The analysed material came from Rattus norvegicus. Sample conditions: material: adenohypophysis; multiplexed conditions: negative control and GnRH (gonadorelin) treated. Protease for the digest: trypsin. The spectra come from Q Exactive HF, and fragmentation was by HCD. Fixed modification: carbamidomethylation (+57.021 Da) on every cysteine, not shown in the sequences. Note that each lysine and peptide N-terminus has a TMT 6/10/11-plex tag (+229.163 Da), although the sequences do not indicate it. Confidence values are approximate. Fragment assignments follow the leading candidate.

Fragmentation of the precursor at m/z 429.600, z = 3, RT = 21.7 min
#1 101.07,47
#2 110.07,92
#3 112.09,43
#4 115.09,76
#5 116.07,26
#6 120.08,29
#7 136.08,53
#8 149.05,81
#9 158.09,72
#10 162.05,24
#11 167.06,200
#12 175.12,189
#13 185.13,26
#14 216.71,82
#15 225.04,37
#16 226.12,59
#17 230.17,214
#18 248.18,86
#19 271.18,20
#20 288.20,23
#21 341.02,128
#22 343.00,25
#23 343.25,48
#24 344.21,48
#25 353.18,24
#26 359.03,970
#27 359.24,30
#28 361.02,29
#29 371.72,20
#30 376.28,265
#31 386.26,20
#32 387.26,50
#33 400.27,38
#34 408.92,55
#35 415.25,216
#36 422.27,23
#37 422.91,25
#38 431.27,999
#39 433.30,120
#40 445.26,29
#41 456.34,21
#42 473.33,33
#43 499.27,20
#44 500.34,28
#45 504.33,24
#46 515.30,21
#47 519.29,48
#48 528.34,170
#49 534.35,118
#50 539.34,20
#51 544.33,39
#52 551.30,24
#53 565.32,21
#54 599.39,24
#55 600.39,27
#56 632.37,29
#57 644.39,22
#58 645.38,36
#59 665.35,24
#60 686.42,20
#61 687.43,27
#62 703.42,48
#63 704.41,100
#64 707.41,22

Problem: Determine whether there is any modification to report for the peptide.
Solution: None.

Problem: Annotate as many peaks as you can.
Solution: y1+ (376.28), y2+ (433.30), y3+ (534.35), b1+ (344.21), b2+ (415.25), b3+ (528.34), y4-NH3+ (645.38), y5-NH3++ (371.72), a2+ (387.26), a3+ (500.34), Q immonium (101.07), cleaved tag (230.17)

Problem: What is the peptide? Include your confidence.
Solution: NAIPQTGK (confidence 0.99)

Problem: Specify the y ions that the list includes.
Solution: y1, y2 and y3.

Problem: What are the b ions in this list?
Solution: b1, b2 and b3.

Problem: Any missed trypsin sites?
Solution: No missed sites.

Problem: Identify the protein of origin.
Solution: Nuclear transcription factor Y subunit beta (Nfyb, P63140), residues 70 to 77 (shared; other genes: 1).